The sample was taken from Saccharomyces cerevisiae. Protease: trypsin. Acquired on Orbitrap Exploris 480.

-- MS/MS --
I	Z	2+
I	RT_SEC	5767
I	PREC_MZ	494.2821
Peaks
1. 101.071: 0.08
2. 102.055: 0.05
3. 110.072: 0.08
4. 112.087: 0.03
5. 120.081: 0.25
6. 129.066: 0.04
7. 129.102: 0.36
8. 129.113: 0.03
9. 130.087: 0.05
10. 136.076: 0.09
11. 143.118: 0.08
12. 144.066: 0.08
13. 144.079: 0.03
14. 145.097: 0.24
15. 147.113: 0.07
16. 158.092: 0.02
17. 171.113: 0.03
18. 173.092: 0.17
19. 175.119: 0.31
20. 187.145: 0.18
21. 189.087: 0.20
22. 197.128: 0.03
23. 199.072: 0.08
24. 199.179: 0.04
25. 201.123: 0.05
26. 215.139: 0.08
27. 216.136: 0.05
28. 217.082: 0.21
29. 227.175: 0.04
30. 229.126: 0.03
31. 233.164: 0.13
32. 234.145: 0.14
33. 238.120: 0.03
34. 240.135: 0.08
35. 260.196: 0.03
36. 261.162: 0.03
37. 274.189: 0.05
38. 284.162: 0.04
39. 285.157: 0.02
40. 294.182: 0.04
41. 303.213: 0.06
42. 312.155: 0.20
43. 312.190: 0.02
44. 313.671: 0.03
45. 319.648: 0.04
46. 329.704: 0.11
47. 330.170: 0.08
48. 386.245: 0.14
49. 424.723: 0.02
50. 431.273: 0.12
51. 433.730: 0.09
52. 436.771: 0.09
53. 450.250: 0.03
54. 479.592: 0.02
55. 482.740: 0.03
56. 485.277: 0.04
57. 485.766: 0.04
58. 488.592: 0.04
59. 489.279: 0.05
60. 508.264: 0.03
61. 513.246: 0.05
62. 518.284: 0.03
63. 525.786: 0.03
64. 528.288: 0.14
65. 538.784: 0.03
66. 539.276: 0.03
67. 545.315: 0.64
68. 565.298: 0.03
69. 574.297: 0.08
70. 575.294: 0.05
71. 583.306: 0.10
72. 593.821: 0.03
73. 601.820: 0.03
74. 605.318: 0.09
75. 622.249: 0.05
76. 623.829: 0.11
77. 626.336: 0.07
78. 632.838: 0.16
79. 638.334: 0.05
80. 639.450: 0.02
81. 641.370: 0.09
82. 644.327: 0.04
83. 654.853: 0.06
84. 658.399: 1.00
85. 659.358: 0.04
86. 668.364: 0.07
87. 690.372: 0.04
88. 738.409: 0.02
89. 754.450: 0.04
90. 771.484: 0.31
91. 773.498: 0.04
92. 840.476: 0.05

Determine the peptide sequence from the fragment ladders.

The neutral mass is 986.550 Da for the 2+ precursor at m/z 494.2821.

Beginning at water plus a proton (19.018), read the y ions from the C-terminus:
y1 175.119: +156.101 = R
y2 303.213: +128.094 = K
y3 431.273: +128.060 = Q
y4 545.315: +114.042 = N
y5 658.399: +113.084 = L/I
y6 771.484: +113.085 = L/I
Step from the last y ion to MH+: 216.07 = maybe D + T, or E + S; order not shown

Series: b; read from: N-terminus; start: a proton (1.007):
b2 217.082: +216.075 = maybe D + T, or E + S; order not shown
b3 330.170: +113.088 = L/I

That gives (216.075 Da)LLNQKR; these steps do not settle the rest. Read L as L or I.

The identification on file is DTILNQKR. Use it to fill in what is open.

216.075 Da is DT, whose residues add up to 216.075.
Peptide mass: 986.551 Da (calculated).

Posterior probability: 0.99
Peak assignments:
* 658.399 = y5
* 545.315 = y4
* 175.119 = y1
* 771.484 = y6
* 217.082 = b2
* 189.087 = a2
* 312.155 = b3-18
* 187.145 = int TI-28
* 528.288 = y4-17
* 386.245 = y6^2+
* 431.273 = y3
* 329.704 = y5^2+
* 436.771 = y7^2+
* 641.370 = y5-17
* 215.139 = int TI
* 101.071 = Q immonium
* 199.072 = b2-18
* 330.170 = b3
* 303.213 = y2
* 485.277 = parent-18^2+
* 199.179 = int IL-28
* 227.175 = int IL
* 485.766 = parent-17^2+
* 754.450 = y6-17
* 129.113 = R immonium
* 197.128 = int TI-18
* 112.087 = R-17 immonium
* 158.092 = y1-17